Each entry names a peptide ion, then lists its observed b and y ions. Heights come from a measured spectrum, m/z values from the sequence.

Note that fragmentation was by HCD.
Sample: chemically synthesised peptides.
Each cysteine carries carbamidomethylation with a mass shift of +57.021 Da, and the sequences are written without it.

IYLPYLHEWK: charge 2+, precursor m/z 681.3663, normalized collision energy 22
147.113|2 = y1;
277.155|99 = b2;
333.192|9 = y2;
390.239|33 = b3;
438.224|1 = y6^2;
462.235|2 = y3;
486.751|27 = y7^2;
543.293|59 = y8^2;
599.294|5 = y4;
624.824|9 = y9^2;
650.355|1 = b5;
712.378|2 = y5;
763.439|2 = b6;
875.441|4 = y6;
900.498|2 = b7;
972.494|100 = y7;
1029.540|6 = b8;
1085.578|20 = y8;
1215.620|2 = b9;
1248.641|3 = y9

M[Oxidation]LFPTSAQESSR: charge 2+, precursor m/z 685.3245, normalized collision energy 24
175.119|1 = y1;
261.127|28 = b2;
262.151|1 = y2;
349.183|4 = y3;
408.195|58 = b3;
478.226|1 = y4;
481.731|9 = y9^2;
505.248|1 = b4;
555.265|21 = y10^2;
606.284|3 = y5;
606.296|3 = b5;
677.321|3 = y6;
693.328|1 = b6;
764.353|4 = y7;
764.365|4 = b7;
865.401|3 = y8;
892.423|1 = b8;
962.454|100 = y9;
1021.466|1 = b9;
1108.498|1 = b10;
1109.522|19 = y10;
1222.606|1 = y11

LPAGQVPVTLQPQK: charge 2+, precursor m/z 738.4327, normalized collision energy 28
147.113|16 = y1;
211.144|15 = b2;
282.181|7 = b3;
339.203|5 = b4;
372.224|51 = y3;
467.261|18 = b5;
500.283|5 = y4;
566.330|38 = b6;
613.367|5 = y5;
681.891|33 = y13^2;
714.414|5 = y6;
910.536|100 = y8;
1009.604|19 = y9;
1104.641|22 = b11;
1194.684|9 = y11;
1265.721|15 = y12

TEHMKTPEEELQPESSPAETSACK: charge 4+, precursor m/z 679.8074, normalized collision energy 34
147.113|33 = y1;
231.098|7 = b2;
307.143|43 = y2;
368.156|34 = b3;
378.181|23 = y3;
432.200|77 = y8^2;
465.213|23 = y4;
499.197|12 = b4;
542.242|13 = b9^2;
566.260|51 = y5;
606.764|57 = b10^2;
627.292|13 = b5;
632.280|10 = y12^2;
663.306|73 = b11^2;
695.303|48 = y6;
696.309|22 = y13^2;
727.335|54 = b12^2;
728.340|36 = b6;
766.340|50 = y7;
863.393|100 = y8;
950.425|16 = y9;
1037.457|34 = y10;
1083.478|10 = b9;
1212.520|11 = b10;
1263.552|7 = y12;
1325.604|12 = b11;
1453.663|15 = b12

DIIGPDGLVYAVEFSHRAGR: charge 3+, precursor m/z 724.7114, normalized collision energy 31
175.119|6 = y1;
229.118|37 = b2;
342.202|6 = b3;
399.224|3 = b4;
565.297|4 = y10^2;
611.304|13 = b6;
646.828|17 = y11^2;
696.363|13 = y12^2;
752.905|5 = y13^2;
781.409|61 = b8;
781.415|61 = y14^2;
838.929|85 = y15^2;
887.455|55 = y16^2;
915.966|100 = y17^2;
972.508|34 = y18^2